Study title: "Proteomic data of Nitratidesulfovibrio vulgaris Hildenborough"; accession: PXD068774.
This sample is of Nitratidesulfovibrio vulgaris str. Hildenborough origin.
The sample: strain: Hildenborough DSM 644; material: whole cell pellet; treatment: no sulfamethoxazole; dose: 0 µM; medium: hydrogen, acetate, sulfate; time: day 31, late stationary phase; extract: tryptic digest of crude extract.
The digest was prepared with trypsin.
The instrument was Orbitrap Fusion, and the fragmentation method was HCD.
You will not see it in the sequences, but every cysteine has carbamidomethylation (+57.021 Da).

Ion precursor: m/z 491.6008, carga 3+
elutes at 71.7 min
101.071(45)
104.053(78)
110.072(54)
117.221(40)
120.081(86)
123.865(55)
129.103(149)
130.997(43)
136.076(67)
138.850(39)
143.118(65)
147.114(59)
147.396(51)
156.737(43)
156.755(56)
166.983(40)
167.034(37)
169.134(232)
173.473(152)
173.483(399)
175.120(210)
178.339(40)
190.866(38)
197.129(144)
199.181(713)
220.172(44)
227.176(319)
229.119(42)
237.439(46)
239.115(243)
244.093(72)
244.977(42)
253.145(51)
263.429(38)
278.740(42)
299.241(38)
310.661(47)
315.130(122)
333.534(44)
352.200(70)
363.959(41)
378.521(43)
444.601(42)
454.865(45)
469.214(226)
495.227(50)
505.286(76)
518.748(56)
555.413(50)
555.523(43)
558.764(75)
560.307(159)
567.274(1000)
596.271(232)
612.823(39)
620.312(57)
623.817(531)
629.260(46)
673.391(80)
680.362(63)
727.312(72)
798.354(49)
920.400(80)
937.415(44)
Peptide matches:
- IILPVMADDSSRR, 0.99
Molecular formula: C62H109N19O20S
Bonds covered: 8 of 12
From protein: ATPase domain protein (DVU_1109, Q72D22)
Residues: 185-197
Protein's organism: Nitratidesulfovibrio vulgaris
Explained peaks:
immonium M: 104.053
int PV-CO: 169.134
y1: 175.120
int PV: 197.129
a2: 199.181
b2: 227.176
y4++: 253.145
y5++: 310.661
y10+++: 378.521
y8++: 469.214
y4: 505.286
y9++: 518.748
y10-NH3++: 558.764
y10++: 567.274
y5: 620.312
y11++: 623.817
int PVMADD: 629.260
y12++: 680.362
y8-NH3: 920.400
y8: 937.415
Probably mixed in: THIEDMALDQAVK [z=3] - y1 147.114, b2 239.115, b3 352.200, y5 560.307, b5 596.271, y6 673.391, b6 727.312